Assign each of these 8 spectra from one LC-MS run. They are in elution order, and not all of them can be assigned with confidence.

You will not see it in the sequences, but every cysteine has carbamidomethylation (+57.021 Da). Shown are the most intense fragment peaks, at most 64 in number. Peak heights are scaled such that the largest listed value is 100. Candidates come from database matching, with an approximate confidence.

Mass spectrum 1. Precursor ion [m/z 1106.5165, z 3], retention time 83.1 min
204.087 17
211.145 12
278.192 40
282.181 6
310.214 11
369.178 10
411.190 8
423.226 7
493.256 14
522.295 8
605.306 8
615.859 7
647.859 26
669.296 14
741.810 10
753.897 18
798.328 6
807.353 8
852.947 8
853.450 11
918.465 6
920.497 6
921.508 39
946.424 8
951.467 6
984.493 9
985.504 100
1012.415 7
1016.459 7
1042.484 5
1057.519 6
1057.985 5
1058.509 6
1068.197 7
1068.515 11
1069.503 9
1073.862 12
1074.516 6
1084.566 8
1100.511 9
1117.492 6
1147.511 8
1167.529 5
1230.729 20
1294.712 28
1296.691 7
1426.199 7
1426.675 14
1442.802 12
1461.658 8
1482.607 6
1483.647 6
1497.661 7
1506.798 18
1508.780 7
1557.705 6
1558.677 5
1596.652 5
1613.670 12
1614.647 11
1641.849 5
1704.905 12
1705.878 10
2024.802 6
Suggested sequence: T[Phospho]PSTPQSQHFYQMPTPDPLVPSK[Label:2H(4)]PM[Oxidation]EDR[Label:13C(6)] (toss-up, 60%); or TPST[Phospho]PQSQHFYQMPTPDPLVPSK[Label:2H(4)]PM[Oxidation]EDR[Label:13C(6)] (long shot, 20%); or TPS[Phospho]TPQSQHFYQMPTPDPLVPSK[Label:2H(4)]PM[Oxidation]EDR[Label:13C(6)] (long shot, 10%)
Ion assignments for the leading candidate:
204.087 17 unknown
211.145 12 int. PL
278.192 40 unknown
282.181 6 unknown
310.214 11 int. PLV
369.178 10 b4-H3PO4
411.190 8 int. PTPD
423.226 7 int. PDPL
493.256 14 y8++
522.295 8 int. PDPLV
605.306 8 unknown
615.859 7 y11-CH4SO++
647.859 26 y11++
669.296 14 y5
741.810 10 b12++
753.897 18 y13++
798.328 6 b13-H2O++
807.353 8 unknown
852.947 8 y15++
853.450 11 y15++ iso1
918.465 6 y16++
920.497 6 unknown
921.508 39 y8-CH4SO
946.424 8 b9-H3PO4
951.467 6 unknown
984.493 9 unknown
985.504 100 y8
1012.415 7 b17++
1016.459 7 unknown
1042.484 5 unknown
1057.519 6 unknown
1057.985 5 unknown
1058.509 6 unknown
1068.197 7 unknown
1068.515 11 b19-H3PO4++
1069.503 9 unknown
1073.862 12 p-H3PO4+++
1074.516 6 unknown
1084.566 8 y9
1100.511 9 p-H2O+++
1117.492 6 b19++
1147.511 8 unknown
1167.529 5 unknown
1230.729 20 unknown
1294.712 28 y11
1296.691 7 unknown
1426.199 7 y24++
1426.675 14 unknown
1442.802 12 unknown
1461.658 8 unknown
1482.607 6 b12
1483.647 6 unknown
1497.661 7 unknown
1506.798 18 y13
1508.780 7 unknown
1557.705 6 unknown
1558.677 5 unknown
1596.652 5 unknown
1613.670 12 b13
1614.647 11 unknown
1641.849 5 unknown
1704.905 12 y15
1705.878 10 unknown
2024.802 6 unknown

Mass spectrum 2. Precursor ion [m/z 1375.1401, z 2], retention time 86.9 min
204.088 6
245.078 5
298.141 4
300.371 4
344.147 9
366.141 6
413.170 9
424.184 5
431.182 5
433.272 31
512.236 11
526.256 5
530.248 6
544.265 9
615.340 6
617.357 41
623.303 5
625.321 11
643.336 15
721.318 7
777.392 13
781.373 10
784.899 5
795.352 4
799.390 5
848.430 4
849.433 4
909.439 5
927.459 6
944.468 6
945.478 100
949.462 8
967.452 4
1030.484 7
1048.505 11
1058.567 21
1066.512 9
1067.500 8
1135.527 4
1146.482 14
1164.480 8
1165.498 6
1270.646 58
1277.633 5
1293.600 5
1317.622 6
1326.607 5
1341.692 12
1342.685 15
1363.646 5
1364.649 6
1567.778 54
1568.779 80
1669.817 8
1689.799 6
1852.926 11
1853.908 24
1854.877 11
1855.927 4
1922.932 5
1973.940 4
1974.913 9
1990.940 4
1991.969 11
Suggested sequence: LSVDEVSS[Phospho]PSTPEAPDIPACPSPGQK[Label:2H(4)] (likely, 70%); or LSVDEVS[Phospho]SPSTPEAPDIPACPSPGQK[Label:2H(4)] (long shot, 15%)
Ion assignments for the leading candidate:
204.088 6 unknown
245.078 5 int. DE
298.141 4 int. PEA
300.371 4 unknown
344.147 9 int. VDE
366.141 6 unknown
413.170 9 int. EAPD
424.184 5 unknown
431.182 5 int. SVDE
433.272 31 y4
512.236 11 int. PSTPE
526.256 5 b5-H2O
530.248 6 unknown
544.265 9 b5
615.340 6 a6
617.357 41 y6
623.303 5 unknown
625.321 11 b6-H2O
643.336 15 b6
721.318 7 unknown
777.392 13 y7
781.373 10 unknown
784.899 5 unknown
795.352 4 unknown
799.390 5 b8-H3PO4
848.430 4 y8
849.433 4 y8 iso1
909.439 5 unknown
927.459 6 y9-H2O
944.468 6 unknown
945.478 100 y9
949.462 8 unknown
967.452 4 unknown
1030.484 7 unknown
1048.505 11 unknown
1058.567 21 y10
1066.512 9 unknown
1067.500 8 unknown
1135.527 4 unknown
1146.482 14 unknown
1164.480 8 b11-H2O
1165.498 6 unknown
1270.646 58 y12
1277.633 5 unknown
1293.600 5 unknown
1317.622 6 unknown
1326.607 5 unknown
1341.692 12 y13
1342.685 15 y13 iso1
1363.646 5 unknown
1364.649 6 unknown
1567.778 54 y15
1568.779 80 y15 iso1
1669.817 8 unknown
1689.799 6 unknown
1852.926 11 y18
1853.908 24 unknown
1854.877 11 unknown
1855.927 4 unknown
1922.932 5 unknown
1973.940 4 unknown
1974.913 9 unknown
1990.940 4 unknown
1991.969 11 unknown

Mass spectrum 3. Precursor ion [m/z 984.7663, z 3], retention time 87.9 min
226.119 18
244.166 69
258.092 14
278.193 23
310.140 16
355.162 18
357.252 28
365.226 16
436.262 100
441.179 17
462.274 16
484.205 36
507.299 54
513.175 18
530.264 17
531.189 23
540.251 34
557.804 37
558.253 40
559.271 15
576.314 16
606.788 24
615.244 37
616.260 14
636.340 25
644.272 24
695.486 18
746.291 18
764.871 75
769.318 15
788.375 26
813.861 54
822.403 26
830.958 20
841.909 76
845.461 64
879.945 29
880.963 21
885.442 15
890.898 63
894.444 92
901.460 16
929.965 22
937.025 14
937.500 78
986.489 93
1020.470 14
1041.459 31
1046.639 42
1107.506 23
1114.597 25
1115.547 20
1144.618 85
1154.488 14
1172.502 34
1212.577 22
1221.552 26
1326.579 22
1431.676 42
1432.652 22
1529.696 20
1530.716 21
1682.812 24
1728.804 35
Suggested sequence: MPETVPQEEMPGPPLNSES[Phospho]GEEAPTGR[Label:13C(6)] (likely, 80%); or MPETVPQEEMPGPPLNS[Phospho]ESGEEAPTGR[Label:13C(6)] (long shot, 10%)
Ion assignments for the leading candidate:
226.119 18 unknown
244.166 69 unknown
258.092 14 unknown
278.193 23 unknown
310.140 16 unknown
355.162 18 int. PQE
357.252 28 unknown
365.226 16 unknown
436.262 100 y4
441.179 17 b4-H2O
462.274 16 int. PGPPL
484.205 36 int. PQEE
507.299 54 y5
513.175 18 unknown
530.264 17 a5
531.189 23 unknown
540.251 34 b5-H2O
557.804 37 unknown
558.253 40 b5
559.271 15 unknown
576.314 16 int. PGPPLN
606.788 24 unknown
615.244 37 int. PQEEM
616.260 14 unknown
636.340 25 y6
644.272 24 unknown
695.486 18 unknown
746.291 18 unknown
764.871 75 y15-H3PO4++
769.318 15 unknown
788.375 26 unknown
813.861 54 y15++
822.403 26 y8
830.958 20 unknown
841.909 76 y17-H3PO4++
845.461 64 unknown
879.945 29 unknown
880.963 21 unknown
885.442 15 unknown
890.898 63 y17++
894.444 92 unknown
901.460 16 unknown
929.965 22 unknown
937.025 14 unknown
937.500 78 unknown
986.489 93 unknown
1020.470 14 y10-H3PO4
1041.459 31 b9
1046.639 42 unknown
1107.506 23 y11-H3PO4
1114.597 25 unknown
1115.547 20 unknown
1144.618 85 unknown
1154.488 14 b10-H2O
1172.502 34 b10
1212.577 22 unknown
1221.552 26 y12-H3PO4
1326.579 22 b12
1431.676 42 y14-H3PO4
1432.652 22 unknown
1529.696 20 unknown
1530.716 21 unknown
1682.812 24 y17-H3PO4
1728.804 35 unknown

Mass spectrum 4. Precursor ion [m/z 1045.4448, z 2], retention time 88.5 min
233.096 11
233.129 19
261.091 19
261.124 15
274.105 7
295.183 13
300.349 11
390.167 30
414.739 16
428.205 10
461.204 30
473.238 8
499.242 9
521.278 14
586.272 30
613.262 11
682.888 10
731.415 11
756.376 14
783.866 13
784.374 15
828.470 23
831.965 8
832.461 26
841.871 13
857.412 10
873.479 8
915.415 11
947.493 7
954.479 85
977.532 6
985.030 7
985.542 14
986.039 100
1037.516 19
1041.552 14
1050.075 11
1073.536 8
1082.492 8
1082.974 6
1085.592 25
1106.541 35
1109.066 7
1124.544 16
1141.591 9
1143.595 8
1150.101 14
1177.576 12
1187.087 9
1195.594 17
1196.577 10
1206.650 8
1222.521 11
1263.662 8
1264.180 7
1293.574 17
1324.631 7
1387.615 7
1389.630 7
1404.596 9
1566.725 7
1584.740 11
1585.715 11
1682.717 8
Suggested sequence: EMFPYEAST[Phospho]PTGISASCR[Label:13C(6)] (very likely, 95%)
PTMs: phosphorylation on T9 and a heavy SILAC label on R18
Ion assignments:
233.096 11 a2
233.129 19 unknown
261.091 19 b2
261.124 15 unknown
274.105 7 unknown
295.183 13 unknown
300.349 11 unknown
390.167 30 int. PYE
414.739 16 unknown
428.205 10 y3
461.204 30 int. PYEA
473.238 8 unknown
499.242 9 y4
521.278 14 unknown
586.272 30 y5
613.262 11 unknown
682.888 10 unknown
731.415 11 unknown
756.376 14 y7
783.866 13 unknown
784.374 15 unknown
828.470 23 unknown
831.965 8 unknown
832.461 26 unknown
841.871 13 y15++
857.412 10 y8
873.479 8 unknown
915.415 11 y16++
947.493 7 unknown
954.479 85 y9
977.532 6 unknown
985.030 7 unknown
985.542 14 unknown
986.039 100 unknown
1037.516 19 y10-H3PO4
1041.552 14 unknown
1050.075 11 unknown
1073.536 8 unknown
1082.492 8 unknown
1082.974 6 unknown
1085.592 25 unknown
1106.541 35 unknown
1109.066 7 unknown
1124.544 16 y11-H3PO4
1141.591 9 unknown
1143.595 8 unknown
1150.101 14 unknown
1177.576 12 unknown
1187.087 9 unknown
1195.594 17 y12-H3PO4
1196.577 10 unknown
1206.650 8 unknown
1222.521 11 y11
1263.662 8 unknown
1264.180 7 unknown
1293.574 17 y12
1324.631 7 y13-H3PO4
1387.615 7 unknown
1389.630 7 unknown
1404.596 9 y13-H2O
1566.725 7 unknown
1584.740 11 y15-H3PO4
1585.715 11 unknown
1682.717 8 y15

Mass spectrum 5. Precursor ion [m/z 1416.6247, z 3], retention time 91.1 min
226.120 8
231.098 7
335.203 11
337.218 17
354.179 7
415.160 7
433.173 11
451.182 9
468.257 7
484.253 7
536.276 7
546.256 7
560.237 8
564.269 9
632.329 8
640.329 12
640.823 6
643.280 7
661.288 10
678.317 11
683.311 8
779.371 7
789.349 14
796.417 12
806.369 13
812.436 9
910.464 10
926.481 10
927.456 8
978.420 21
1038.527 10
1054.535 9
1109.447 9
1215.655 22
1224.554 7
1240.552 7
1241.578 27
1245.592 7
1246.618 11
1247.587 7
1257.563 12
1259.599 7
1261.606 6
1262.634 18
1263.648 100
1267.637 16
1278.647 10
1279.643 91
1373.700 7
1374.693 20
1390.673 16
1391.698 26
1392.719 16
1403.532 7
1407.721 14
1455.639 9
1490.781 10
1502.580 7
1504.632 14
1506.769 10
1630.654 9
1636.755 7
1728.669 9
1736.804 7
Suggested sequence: YGTELNQGDMK[Label:2H(4)]PPS[Phospho]YDSDEGNETEVQPQQNSQLM[Oxidation]WK[Label:2H(4)] (very likely, 85%)
PTMs: a SILAC label on K11, phosphorylation on S14, oxidation on M34 and a SILAC label on K36
Ion assignments:
226.120 8 int. QP
231.098 7 int. TE
335.203 11 unknown
337.218 17 y2
354.179 7 int. QPQ
415.160 7 int. NQGD
433.173 11 b4-H2O
451.182 9 b4
468.257 7 unknown
484.253 7 y3
536.276 7 a5
546.256 7 b5-H2O
560.237 8 unknown
564.269 9 b5
632.329 8 unknown
640.329 12 y10++
640.823 6 unknown
643.280 7 unknown
661.288 10 b6-NH3
678.317 11 b6
683.311 8 int. PQQNSQ
779.371 7 unknown
789.349 14 b7-NH3
796.417 12 unknown
806.369 13 b7
812.436 9 y6
910.464 10 unknown
926.481 10 y7
927.456 8 unknown
978.420 21 b9
1038.527 10 unknown
1054.535 9 y8
1109.447 9 b10
1215.655 22 unknown
1224.554 7 b11-NH3
1240.552 7 unknown
1241.578 27 b11
1245.592 7 unknown
1246.618 11 unknown
1247.587 7 unknown
1257.563 12 unknown
1259.599 7 unknown
1261.606 6 unknown
1262.634 18 y10-NH3
1263.648 100 unknown
1267.637 16 unknown
1278.647 10 unknown
1279.643 91 y10
1373.700 7 unknown
1374.693 20 unknown
1390.673 16 y11-NH3
1391.698 26 unknown
1392.719 16 unknown
1403.532 7 unknown
1407.721 14 y11
1455.639 9 unknown
1490.781 10 unknown
1502.580 7 unknown
1504.632 14 unknown
1506.769 10 y12
1630.654 9 unknown
1636.755 7 unknown
1728.669 9 unknown
1736.804 7 y30-H3PO4++

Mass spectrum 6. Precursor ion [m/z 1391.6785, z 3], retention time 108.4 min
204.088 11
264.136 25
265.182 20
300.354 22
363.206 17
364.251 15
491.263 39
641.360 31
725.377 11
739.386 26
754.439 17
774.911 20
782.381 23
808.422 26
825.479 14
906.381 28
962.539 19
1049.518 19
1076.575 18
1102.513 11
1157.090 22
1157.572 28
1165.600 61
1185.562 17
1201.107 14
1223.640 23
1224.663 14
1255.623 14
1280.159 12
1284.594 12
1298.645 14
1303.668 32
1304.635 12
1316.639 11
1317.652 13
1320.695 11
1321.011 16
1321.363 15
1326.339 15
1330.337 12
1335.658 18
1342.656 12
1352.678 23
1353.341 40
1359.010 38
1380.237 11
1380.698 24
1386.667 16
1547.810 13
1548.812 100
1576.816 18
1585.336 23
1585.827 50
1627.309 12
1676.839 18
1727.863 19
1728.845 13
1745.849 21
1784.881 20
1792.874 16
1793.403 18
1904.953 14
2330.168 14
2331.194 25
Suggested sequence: S[Phospho]PPVQPHT[Phospho]PVTISLGTAPSLQNNQPVEFNHAINYVNK[Label:2H(4)] (near certain, 99%)
PTMs: phosphorylation on S1, phosphorylation on T8 and a SILAC label on K37
Ion assignments:
204.088 11 unknown
264.136 25 b3-H3PO4
265.182 20 y2
300.354 22 unknown
363.206 17 b4-H3PO4
364.251 15 y3
491.263 39 b5-H3PO4
641.360 31 y5
725.377 11 b7-H3PO4
739.386 26 unknown
754.439 17 y6
774.911 20 y13++
782.381 23 unknown
808.422 26 unknown
825.479 14 y7
906.381 28 b8-H3PO4
962.539 19 y8
1049.518 19 unknown
1076.575 18 y9
1102.513 11 b10-H3PO4
1157.090 22 y20-NH3++
1157.572 28 unknown
1165.600 61 y20++
1185.562 17 unknown
1201.107 14 y21++
1223.640 23 y10
1224.663 14 unknown
1255.623 14 unknown
1280.159 12 y23++
1284.594 12 unknown
1298.645 14 unknown
1303.668 32 y35+++
1304.635 12 unknown
1316.639 11 b12-H3PO4
1317.652 13 b12-H3PO4 iso1
1320.695 11 unknown
1321.011 16 unknown
1321.363 15 unknown
1326.339 15 unknown
1330.337 12 unknown
1335.658 18 y11-NH3
1342.656 12 unknown
1352.678 23 y11
1353.341 40 unknown
1359.010 38 p-H3PO4+++
1380.237 11 unknown
1380.698 24 unknown
1386.667 16 unknown
1547.810 13 unknown
1548.812 100 y13
1576.816 18 y29-NH3++
1585.336 23 y29++
1585.827 50 y29++ iso1
1627.309 12 unknown
1676.839 18 y14
1727.863 19 unknown
1728.845 13 unknown
1745.849 21 b17-H3PO4
1784.881 20 unknown
1792.874 16 y32++
1793.403 18 unknown
1904.953 14 y16
2330.168 14 y20
2331.194 25 unknown

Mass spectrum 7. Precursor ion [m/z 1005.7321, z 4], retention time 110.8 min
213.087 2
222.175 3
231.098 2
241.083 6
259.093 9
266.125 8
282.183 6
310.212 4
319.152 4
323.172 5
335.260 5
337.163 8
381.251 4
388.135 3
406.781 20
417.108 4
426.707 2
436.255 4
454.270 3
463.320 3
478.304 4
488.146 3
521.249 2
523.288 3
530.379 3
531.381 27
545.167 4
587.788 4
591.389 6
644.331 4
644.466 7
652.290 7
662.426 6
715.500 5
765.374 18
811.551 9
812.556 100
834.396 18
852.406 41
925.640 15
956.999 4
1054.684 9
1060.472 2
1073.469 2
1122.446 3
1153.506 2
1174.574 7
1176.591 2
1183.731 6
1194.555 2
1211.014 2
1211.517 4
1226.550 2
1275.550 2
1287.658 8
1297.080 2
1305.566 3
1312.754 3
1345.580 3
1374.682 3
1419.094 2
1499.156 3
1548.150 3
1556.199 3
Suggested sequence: HQAPSMLSPGPALSS[Phospho]DSDK[Label:2H(4)]EGEDEGTEEELPALPVLAK[Label:2H(4)] (toss-up, 45%); or HQAPSMLSPGPALSSDS[Phospho]DK[Label:2H(4)]EGEDEGTEEELPALPVLAK[Label:2H(4)] (toss-up, 40%); or HQAPSMLSPGPALS[Phospho]SDSDK[Label:2H(4)]EGEDEGTEEELPALPVLAK[Label:2H(4)] (long shot, 15%)
Ion assignments for the leading candidate:
213.087 2 int. TE-H2O
222.175 3 y2
231.098 2 int. TE
241.083 6 int. EE-H2O
259.093 9 int. EE
266.125 8 b2
282.183 6 int. PAL
310.212 4 int. LPV
319.152 4 b3-H2O
323.172 5 int. PGPA
335.260 5 y3
337.163 8 b3
381.251 4 int. ALPV
388.135 3 int. EEE
406.781 20 y8++
417.108 4 unknown
426.707 2 b8++
436.255 4 int. PGPAL
454.270 3 unknown
463.320 3 y9++
478.304 4 int. PALPV
488.146 3 unknown
521.249 2 b5
523.288 3 int. PGPALS
530.379 3 unknown
531.381 27 y5
545.167 4 unknown
587.788 4 b12++
591.389 6 int. PALPVL
644.331 4 b13++
644.466 7 y6
652.290 7 b6
662.426 6 unknown
715.500 5 y7
765.374 18 b7
811.551 9 unknown
812.556 100 y8
834.396 18 b8-H2O
852.406 41 b8
925.640 15 y9
956.999 4 unknown
1054.684 9 y10
1060.472 2 b20++
1073.469 2 unknown
1122.446 3 unknown
1153.506 2 b22++
1174.574 7 b12
1176.591 2 unknown
1183.731 6 y11
1194.555 2 unknown
1211.014 2 b23++
1211.517 4 b23++ iso1
1226.550 2 b24-H3PO4++
1275.550 2 b24++
1287.658 8 b13
1297.080 2 unknown
1305.566 3 unknown
1312.754 3 unknown
1345.580 3 b26-H2O++
1374.682 3 b14
1419.094 2 b27++
1499.156 3 b29-H3PO4++
1548.150 3 b29++
1556.199 3 unknown

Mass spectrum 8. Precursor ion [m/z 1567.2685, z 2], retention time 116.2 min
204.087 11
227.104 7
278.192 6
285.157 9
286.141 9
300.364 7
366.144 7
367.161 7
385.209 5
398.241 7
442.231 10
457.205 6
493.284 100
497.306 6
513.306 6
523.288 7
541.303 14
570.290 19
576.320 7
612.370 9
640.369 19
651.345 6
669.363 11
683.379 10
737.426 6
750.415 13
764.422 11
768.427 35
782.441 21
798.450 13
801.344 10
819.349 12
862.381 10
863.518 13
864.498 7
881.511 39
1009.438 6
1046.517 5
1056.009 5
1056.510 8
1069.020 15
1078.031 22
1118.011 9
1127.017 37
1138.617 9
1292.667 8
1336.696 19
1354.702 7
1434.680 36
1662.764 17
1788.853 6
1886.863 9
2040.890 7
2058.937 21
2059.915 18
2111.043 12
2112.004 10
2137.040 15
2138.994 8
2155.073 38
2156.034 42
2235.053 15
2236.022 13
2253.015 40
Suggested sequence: VVLGDGVQLPPGDYSTTPGGTLFSTT[Phospho]PGGTR[Label:13C(6)] (likely, 80%); or VVLGDGVQLPPGDYSTTPGGTLFS[Phospho]TTPGGTR[Label:13C(6)] (long shot, 5%)
Ion assignments for the leading candidate:
204.087 11 unknown
227.104 7 unknown
278.192 6 unknown
285.157 9 int. GVQ
286.141 9 int. LGD
300.364 7 unknown
366.144 7 unknown
367.161 7 int. PPGD
385.209 5 int. VLGD
398.241 7 int. GVQL
442.231 10 unknown
457.205 6 unknown
493.284 100 y5
497.306 6 unknown
513.306 6 a6
523.288 7 b6-H2O
541.303 14 b6
570.290 19 unknown
576.320 7 y6-H3PO4
612.370 9 a7
640.369 19 b7
651.345 6 unknown
669.363 11 unknown
683.379 10 unknown
737.426 6 unknown
750.415 13 b8-H2O
764.422 11 unknown
768.427 35 b8
782.441 21 unknown
798.450 13 unknown
801.344 10 unknown
819.349 12 unknown
862.381 10 y8
863.518 13 unknown
864.498 7 b9-NH3
881.511 39 b9
1009.438 6 y9
1046.517 5 unknown
1056.009 5 unknown
1056.510 8 unknown
1069.020 15 unknown
1078.031 22 y22-H3PO4++
1118.011 9 y22-H2O++
1127.017 37 y22++
1138.617 9 unknown
1292.667 8 unknown
1336.696 19 y14-H3PO4
1354.702 7 unknown
1434.680 36 y14
1662.764 17 unknown
1788.853 6 unknown
1886.863 9 y18
2040.890 7 y20-H2O
2058.937 21 y20
2059.915 18 unknown
2111.043 12 unknown
2112.004 10 unknown
2137.040 15 unknown
2138.994 8 unknown
2155.073 38 y22-H3PO4
2156.034 42 unknown
2235.053 15 unknown
2236.022 13 y22-NH3
2253.015 40 y22

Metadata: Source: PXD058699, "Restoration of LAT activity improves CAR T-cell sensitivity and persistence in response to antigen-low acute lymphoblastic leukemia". In terms of species, the sample is from Homo sapiens. Proteins were proteolysed with trypsin. Instrument: Q Exactive HF-X (fragmentation by HCD).